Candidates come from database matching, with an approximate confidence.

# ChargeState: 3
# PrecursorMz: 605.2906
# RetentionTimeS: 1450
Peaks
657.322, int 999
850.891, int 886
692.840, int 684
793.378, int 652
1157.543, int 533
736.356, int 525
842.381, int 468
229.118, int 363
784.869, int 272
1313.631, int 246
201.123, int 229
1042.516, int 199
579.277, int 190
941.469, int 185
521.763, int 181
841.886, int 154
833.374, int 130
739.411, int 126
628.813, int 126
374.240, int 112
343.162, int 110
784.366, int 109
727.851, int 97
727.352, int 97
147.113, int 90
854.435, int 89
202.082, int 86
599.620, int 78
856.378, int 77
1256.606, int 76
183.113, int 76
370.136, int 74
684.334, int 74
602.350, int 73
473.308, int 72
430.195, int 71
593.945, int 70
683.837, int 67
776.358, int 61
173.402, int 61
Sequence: IDNSAGVDTSDHEVNIK (confidence 99%)
Elemental formula: C74H120N22O31; Calculated mass: 1812.8490 Da; Error: +0.5 ppm; Share of listed intensity explained: 95%; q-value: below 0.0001; Stretches of unproven order: N15-I16
Explained peaks: 147.113 is y1 | 374.240 is y3 | 473.308 is y4 | 602.350 is y5 | 739.411 is y6 | 854.435 is y7 | 941.469 is y8 | 1042.516 is y9 | 521.763 is y9^2 | 1157.543 is y10 | 579.277 is y10^2 | 1256.606 is y11 | 628.813 is y11^2 | 1313.631 is y12 | 692.840 is y13^2 | 736.356 is y14^2 | 793.378 is y15^2 | 850.891 is y16^2 | 229.118 is b2 | 343.162 is b3 | 430.195 is b4 | 657.322 is b7 | 683.837 is y13-H2O^2 | 727.352 is y14-H2O^2 | 784.366 is y15-H2O^2 | 784.869 is y15-NH3^2 | 841.886 is y16-H2O^2 | 842.381 is y16-NH3^2 | 856.378 is b9-NH3 | 201.123 is a2 | 599.620 is prec-NH3^3 | 202.082 is int(NS) | 684.334 is y13-H2O^2+i | 727.851 is y14-H2O^2+i

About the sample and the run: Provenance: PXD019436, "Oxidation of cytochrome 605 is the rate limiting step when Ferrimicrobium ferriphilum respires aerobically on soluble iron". Biological source: Ferrimicrobium acidiphilum DSM 19497. Sample conditions: run type: fraction series; strain: DSM 19497; material: cells; fraction: basic reverse phase fraction 03. Digestion was done with trypsin. MS/MS on Orbitrap Fusion, fragmentation by HCD.